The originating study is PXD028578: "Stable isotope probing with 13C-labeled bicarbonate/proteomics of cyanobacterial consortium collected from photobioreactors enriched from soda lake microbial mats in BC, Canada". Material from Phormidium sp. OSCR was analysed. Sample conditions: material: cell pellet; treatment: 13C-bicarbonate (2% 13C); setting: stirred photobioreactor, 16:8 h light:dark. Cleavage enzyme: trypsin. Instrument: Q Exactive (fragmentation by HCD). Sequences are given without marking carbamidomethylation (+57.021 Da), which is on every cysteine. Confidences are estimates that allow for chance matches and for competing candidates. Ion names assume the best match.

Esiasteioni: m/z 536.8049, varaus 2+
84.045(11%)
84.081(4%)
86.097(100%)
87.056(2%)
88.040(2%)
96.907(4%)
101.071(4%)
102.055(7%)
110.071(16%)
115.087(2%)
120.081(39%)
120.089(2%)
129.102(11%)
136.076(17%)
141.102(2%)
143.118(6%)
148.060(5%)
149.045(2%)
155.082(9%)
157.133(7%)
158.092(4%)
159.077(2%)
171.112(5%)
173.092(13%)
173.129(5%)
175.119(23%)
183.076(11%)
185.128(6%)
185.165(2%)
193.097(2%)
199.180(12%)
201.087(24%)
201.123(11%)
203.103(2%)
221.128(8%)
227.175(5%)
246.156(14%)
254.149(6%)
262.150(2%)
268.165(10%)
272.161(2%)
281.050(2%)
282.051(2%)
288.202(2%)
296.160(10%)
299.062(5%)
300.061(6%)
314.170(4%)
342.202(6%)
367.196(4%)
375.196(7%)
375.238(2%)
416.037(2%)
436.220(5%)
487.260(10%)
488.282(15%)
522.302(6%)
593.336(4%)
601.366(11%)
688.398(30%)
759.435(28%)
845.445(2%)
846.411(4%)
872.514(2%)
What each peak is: [(175.12, "y1"), (246.16, "y2"), (375.20, "y3"), (488.28, "y4"), (601.37, "y5"), (688.40, "y6"), (759.44, "y7"), (872.51, "y8"), (201.09, "b2"), (314.17, "b3"), (158.09, "y1-NH3"), (183.08, "b2-H2O"), (296.16, "b3-H2O"), (367.20, "b4-H2O"), (102.06, "a1"), (173.09, "a2"), (157.13, "internal AI-CO"), (159.08, "internal AS"), (173.13, "internal SL-CO"), (185.13, "internal AI"), (199.18, "internal LL-CO"), (201.12, "internal SL"), (227.18, "internal LL"), (254.15, "internal IAS-H2O"), (272.16, "internal IAS"), (84.05, "immonium E-H2O"), (86.10, "immonium L/I")]
Ranking: {"EAIASLLEAR": "firm"}
Modified residues: none
Share of listed intensity explained: 63%